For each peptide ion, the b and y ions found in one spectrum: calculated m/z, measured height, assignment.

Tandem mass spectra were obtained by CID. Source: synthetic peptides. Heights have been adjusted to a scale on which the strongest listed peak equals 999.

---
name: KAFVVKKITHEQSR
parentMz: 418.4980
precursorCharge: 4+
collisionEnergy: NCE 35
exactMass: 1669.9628
mzs: [131.579,174.108,175.119,200.139,219.442,225.151,253.124,260.130,262.151,267.850,273.176,305.544,328.659,333.517,337.223,339.227,347.208,376.216,390.210,401.271,409.239,427.927,435.725,442.261,446.276,457.813,491.284,499.624,499.773,508.337,514.963,519.252,545.345,563.820,576.866,613.354,641.388,656.311,662.888,673.440,736.423,748.933,757.359,870.443,998.538]
intensities: [1,1,53,6,25,4,2,22,43,7,7,8,66,115,9,9,17,43,87,104,49,30,64,68,18,11,291,260,260,9,999,130,39,76,38,34,4,23,59,18,3,1,12,8,2]
annotation: ["y2++","b3++","y1","b2","y5+++","b6+++","y6+++","y4++","y2","b7+++","b5++","b8+++","y5++","y8+++","b6++","b9+++","b3","y9+++","y3","b7++","y10+++","b11+++","y7++","y11+++","b4","b8++","y12+++","b13+++","y8++","b9++","y13+++","y4","b5","y9++","b10++","y10++","b11++","y5","y11++","b6","y12++","b13++","y6","y7","y8"]

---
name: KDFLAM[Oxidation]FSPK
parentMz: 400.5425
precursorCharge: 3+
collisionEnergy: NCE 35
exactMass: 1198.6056
mzs: [122.568,122.586,147.113,166.102,196.102,239.637,244.129,244.166,252.644,288.163,313.154,331.198,348.673,361.681,391.198,405.215,435.215,478.266,504.282,527.257,536.263,575.319,625.301,696.339,722.354,809.423,869.423,956.455,956.491]
intensities: [1,1,59,9,4,84,138,138,28,290,792,185,377,815,684,8,57,999,542,33,35,598,517,62,83,3,3,1,1]
annotation: ["b2++","y2++","y1","y3++","b3++","y4++","b2","y2","b4++","b5++","y5++","y3","y6++","b6++","b3","y7++","b7++","y4","b4","b9++","y9++","b5","y5","y6","b6","y7","b7","b8","y8"]

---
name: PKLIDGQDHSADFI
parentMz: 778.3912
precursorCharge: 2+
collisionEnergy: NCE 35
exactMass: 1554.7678
mzs: [226.155,279.170,339.239,394.197,434.232,452.323,465.234,466.709,495.220,502.762,546.278,552.266,567.350,581.796,609.275,624.372,639.310,689.325,712.844,729.865,752.430,804.352,867.457,932.411,989.432,1004.516,1091.548,1104.459,1162.585,1217.543,1277.612,1330.627,1424.680,1458.722]
intensities: [16,25,56,8,7,84,4,1,6,18,24,11,318,89,2,13,651,206,999,49,72,41,181,7,409,95,41,184,46,94,61,129,3,2]
annotation: ["b2","y2","b3","y3","b8++","b4","y4","y8++","y9++","b9++","b10++","y5","b5","b11++","y11++","b6","b12++","y6","b13++","y13++","b7","y7","b8","y8","y9","b9","b10","y10","b11","y11","b12","y12","b13","y13"]

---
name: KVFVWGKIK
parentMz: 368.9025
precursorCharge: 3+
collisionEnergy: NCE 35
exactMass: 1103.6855
mzs: [147.113,188.123,194.650,223.160,228.171,237.657,260.197,316.200,330.697,359.208,375.239,388.292,439.268,445.313,474.307,479.797,488.803,631.393,660.387,717.408,730.461,845.503,877.529]
intensities: [65,21,11,141,24,1,52,398,200,23,97,52,505,943,453,184,999,295,23,13,101,9,2]
annotation: ["y1","b3++","y3++","y4++","b2","b4++","y2","y5++","b5++","b6++","b3","y3","y7++","y4","b4","b8++","y8++","y5","b5","b6","y6","b7","y7"]

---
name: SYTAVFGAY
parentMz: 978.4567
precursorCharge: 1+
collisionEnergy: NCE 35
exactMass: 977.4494
mzs: [310.140,352.150,423.187,457.208,522.256,556.277,627.314,669.324,726.346,728.361,797.383,891.425]
intensities: [2,6,30,86,168,61,46,232,150,67,999,1]
annotation: ["y3","b3","b4","y4","b5","y5","y6","b6","b7","y7","b8","y8"]

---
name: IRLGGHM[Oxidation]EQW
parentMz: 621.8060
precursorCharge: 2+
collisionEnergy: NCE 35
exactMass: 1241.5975
mzs: [205.097,249.163,270.192,317.693,333.156,383.277,391.211,402.161,440.298,455.732,462.198,487.213,497.319,519.761,565.264,609.234,634.378,746.293,781.414,803.314,860.336,910.456,973.420,1038.515,1129.521]
intensities: [33,2,56,18,45,17,42,5,35,120,18,6,48,999,25,40,134,24,85,19,18,121,61,24,1]
annotation: ["y1","b5++","b2","b6++","y2","b3","b7++","y6++","b4","b8++","y3","y8++","b5","b9++","y9++","y4","b6","y5","b7","y6","y7","b8","y8","b9","y9"]

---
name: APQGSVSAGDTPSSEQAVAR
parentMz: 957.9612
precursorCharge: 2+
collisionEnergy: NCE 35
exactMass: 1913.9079
mzs: [345.224,354.177,416.262,441.209,523.267,540.278,544.320,609.291,627.310,644.810,673.363,698.347,737.860,755.368,760.395,781.376,809.887,847.427,870.395,873.916,922.443,944.480,971.443,1045.527,1068.496,1155.528,1160.554,1217.576,1242.560,1288.613,1371.602,1375.645,1474.713,1499.661,1561.745,1570.698,1618.767,1669.766,1740.803,1746.825]
intensities: [25,26,43,32,30,102,94,57,65,11,52,106,46,23,78,15,12,37,426,55,209,744,76,742,1,37,198,916,15,402,53,999,141,37,67,27,122,90,54,39]
annotation: ["y3","b4","y4","b5","y10++","b6","y5","y12++","b7","y13++","y6","b8","y15++","b9","y7","y16++","y17++","y8","b10","y18++","y19++","y9","b11","y10","b12","b13","y11","y12","b14","y13","b15","y14","y15","b16","y16","b17","y17","b18","b19","y18"]

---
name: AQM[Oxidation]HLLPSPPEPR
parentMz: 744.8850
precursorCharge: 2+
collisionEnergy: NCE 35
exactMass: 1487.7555
mzs: [272.172,347.138,401.214,404.213,446.748,484.197,496.255,498.267,503.290,571.819,595.320,597.281,609.303,645.337,682.352,709.366,710.365,779.405,807.418,892.489,894.450,991.503,1005.573,1088.556,1142.632,1217.598,1289.667,1314.651]
intensities: [71,3,10,1,3,27,6,27,4,30,195,205,9,78,95,41,562,999,12,306,56,8,122,3,59,106,8,8]
annotation: ["y2","b3","y3","b7++","y8++","b4","b9++","y4","y9++","y10++","y5","b5","b11++","y11++","y6","y12++","b6","y7","b7","y8","b8","b9","y9","b10","y10","b11","y11","b12"]

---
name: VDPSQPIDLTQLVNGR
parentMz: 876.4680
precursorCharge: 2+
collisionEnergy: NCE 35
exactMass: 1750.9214
mzs: [312.155,346.183,399.187,445.252,508.280,527.246,558.336,613.349,624.299,677.378,686.394,720.894,737.383,769.420,787.442,826.934,852.410,900.526,965.494,1015.553,1066.542,1128.637,1194.600,1225.690,1307.684,1353.749,1406.753,1440.781,1520.796,1537.833,1577.817]
intensities: [2,45,8,29,1,124,49,9,2,20,38,11,39,999,68,24,83,65,36,91,23,18,25,637,39,22,52,9,11,8,9]
annotation: ["b3","y3","b4","y4","y9++","b5","y5","y11++","b6","y12++","y6","y13++","b7","y14++","y7","y15++","b8","y8","b9","y9","b10","y10","b11","y11","b12","y12","b13","y13","b14","y14","b15"]

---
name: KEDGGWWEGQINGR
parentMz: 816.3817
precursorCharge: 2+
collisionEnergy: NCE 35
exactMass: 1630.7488
mzs: [232.140,258.145,346.183,373.172,387.199,430.190,430.193,459.267,480.238,487.215,494.712,523.222,573.278,587.252,587.326,630.299,644.347,673.294,700.815,729.326,752.334,773.390,859.373,959.469,988.416,1045.437,1145.549,1173.496,1202.570,1259.592,1286.580,1374.619,1400.623,1457.644,1503.661]
intensities: [10,38,121,222,5,24,24,172,9,62,5,6,21,105,105,15,999,275,22,27,152,605,187,918,374,67,249,111,135,782,152,404,70,35,211]
annotation: ["y2","b2","y3","b3","y7++","b7++","b4","y4","y8++","b5","b8++","b9++","y9++","b10++","y5","y11++","y6","b6","b12++","b13++","y13++","y7","b7","y8","b8","b9","y9","b10","y10","y11","b11","y12","b12","b13","y13"]

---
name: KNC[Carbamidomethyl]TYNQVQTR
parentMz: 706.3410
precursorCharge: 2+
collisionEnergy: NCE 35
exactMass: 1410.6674
mzs: [243.145,276.167,316.180,334.147,391.169,403.176,404.225,455.198,503.294,504.223,505.257,568.761,585.272,619.285,631.352,642.294,667.287,745.395,781.330,908.458,909.388,1008.457,1009.506,1136.515,1169.537,1237.563,1283.580]
intensities: [75,149,15,6,6,64,500,9,510,122,23,7,39,58,338,565,167,698,69,743,310,195,844,146,864,60,999]
annotation: ["b2","y2","y5++","b5++","b6++","b3","y3","b7++","y4","b4","y8++","b9++","y9++","b10++","y5","y10++","b5","y6","b6","y7","b7","b8","y8","b9","y9","b10","y10"]

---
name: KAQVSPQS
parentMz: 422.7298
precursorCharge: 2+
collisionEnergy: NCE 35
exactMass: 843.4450
mzs: [200.139,214.137,234.108,257.653,306.179,328.198,331.161,370.208,418.193,427.266,514.298,517.262,611.351,645.320,716.357,739.410]
intensities: [56,1,70,5,17,97,275,999,5,72,430,72,43,24,5,433]
annotation: ["b2","b4++","y2","b5++","b6++","b3","y3","b7++","y4","b4","b5","y5","b6","y6","y7","b7"]

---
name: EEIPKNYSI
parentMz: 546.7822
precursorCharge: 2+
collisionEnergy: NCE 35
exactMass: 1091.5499
mzs: [219.134,259.092,356.187,361.198,372.177,382.197,417.740,437.719,469.229,481.235,482.261,496.240,597.324,624.335,711.367,721.388,834.472,874.430,961.463]
intensities: [41,113,1,299,117,11,50,1,1,50,1,9,2,42,2,999,58,23,28]
annotation: ["y2","b2","b6++","y6++","b3","y3","y7++","b7++","b4","b8++","y8++","y4","b5","y5","b6","y6","y7","b7","b8"]

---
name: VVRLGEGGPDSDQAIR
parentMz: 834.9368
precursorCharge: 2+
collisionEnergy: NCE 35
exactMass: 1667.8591
mzs: [288.203,355.245,359.240,433.248,451.222,468.329,479.733,487.299,490.762,508.244,525.351,534.278,591.791,601.276,602.326,654.393,655.820,657.818,689.358,691.339,711.415,735.868,747.881,768.436,785.403,804.385,865.489,901.437,958.459,980.516,1015.480,1067.548,1144.523,1182.575,1201.544,1310.634,1314.628,1381.671,1494.755]
intensities: [8,42,19,2,13,16,5,623,3,8,31,3,15,7,20,314,47,7,857,37,28,46,16,52,16,34,6,58,61,980,422,24,46,999,120,44,108,63,142]
annotation: ["y2","b3","y3","b9++","y8++","b4","y9++","y4","b10++","y10++","b5","b11++","b12++","y12++","y5","b6","b13++","y13++","y6","b14++","b7","y14++","b15++","b8","y15++","y7","b9","y8","y9","b10","y10","b11","y11","b12","y12","b13","y13","b14","b15"]